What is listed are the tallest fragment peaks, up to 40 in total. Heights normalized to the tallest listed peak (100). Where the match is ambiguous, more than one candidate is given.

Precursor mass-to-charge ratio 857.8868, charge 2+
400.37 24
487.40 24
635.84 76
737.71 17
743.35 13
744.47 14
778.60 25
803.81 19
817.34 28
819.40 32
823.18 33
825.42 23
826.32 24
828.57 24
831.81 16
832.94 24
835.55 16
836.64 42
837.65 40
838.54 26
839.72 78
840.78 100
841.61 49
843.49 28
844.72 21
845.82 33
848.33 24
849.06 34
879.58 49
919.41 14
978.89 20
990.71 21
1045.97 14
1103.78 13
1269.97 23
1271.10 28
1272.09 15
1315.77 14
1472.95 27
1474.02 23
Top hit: NQYDTDVTTW[+3.9949]SPAGR
Confidence in the match: uncertain
What each peak is: 400.37 y4 | 487.40 y5 | 778.60 y7 | 836.64 b7 | 849.06 parent-H2O++ | 879.58 y8 | 1315.77 b11 | 1472.95 y13 | 1474.02 y13 isotope

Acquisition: Species of origin: Selaginella moellendorffii. The proteins underwent trypsin digestion. MS/MS acquired on Orbitrap Fusion Lumos. The fragment scans are low resolution (about ±0.5 m/z).